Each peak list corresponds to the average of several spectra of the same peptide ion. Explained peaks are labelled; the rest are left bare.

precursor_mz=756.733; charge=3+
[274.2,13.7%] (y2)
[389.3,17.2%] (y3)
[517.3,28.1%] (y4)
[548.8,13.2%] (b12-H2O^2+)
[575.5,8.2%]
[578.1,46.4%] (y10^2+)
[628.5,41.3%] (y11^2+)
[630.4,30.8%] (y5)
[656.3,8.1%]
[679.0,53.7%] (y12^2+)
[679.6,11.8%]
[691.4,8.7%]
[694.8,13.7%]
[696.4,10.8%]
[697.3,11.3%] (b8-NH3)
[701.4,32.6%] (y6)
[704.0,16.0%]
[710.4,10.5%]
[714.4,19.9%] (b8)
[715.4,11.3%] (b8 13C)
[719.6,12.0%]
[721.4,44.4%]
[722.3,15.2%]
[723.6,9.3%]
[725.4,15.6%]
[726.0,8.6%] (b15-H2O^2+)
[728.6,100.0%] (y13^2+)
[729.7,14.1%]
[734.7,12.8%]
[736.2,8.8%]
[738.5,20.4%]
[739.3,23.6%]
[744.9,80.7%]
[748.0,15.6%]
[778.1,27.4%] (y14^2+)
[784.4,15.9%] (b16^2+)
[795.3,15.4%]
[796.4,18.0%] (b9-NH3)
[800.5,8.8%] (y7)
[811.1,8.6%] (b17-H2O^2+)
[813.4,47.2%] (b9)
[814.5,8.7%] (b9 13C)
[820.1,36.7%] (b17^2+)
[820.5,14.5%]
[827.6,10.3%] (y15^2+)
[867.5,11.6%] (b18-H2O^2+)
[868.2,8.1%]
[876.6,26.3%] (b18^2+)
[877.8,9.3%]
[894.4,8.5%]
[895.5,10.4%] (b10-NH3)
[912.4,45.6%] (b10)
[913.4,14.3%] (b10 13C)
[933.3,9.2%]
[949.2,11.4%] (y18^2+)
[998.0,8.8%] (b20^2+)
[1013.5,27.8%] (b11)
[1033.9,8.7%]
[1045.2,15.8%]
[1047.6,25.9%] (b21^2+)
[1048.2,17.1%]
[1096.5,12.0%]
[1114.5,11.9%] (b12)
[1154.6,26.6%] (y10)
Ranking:
#1 NSGIDGAVVVTTPQEVALQDVR | high
Modified residues: none; Residues the ladder does not order: N1-I4, D5-A7, P13-E15

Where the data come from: Species: Schizosaccharomyces pombe. Tandem mass spectra were obtained by CID. Low-resolution MS/MS; allow 0.5 m/z on fragment masses.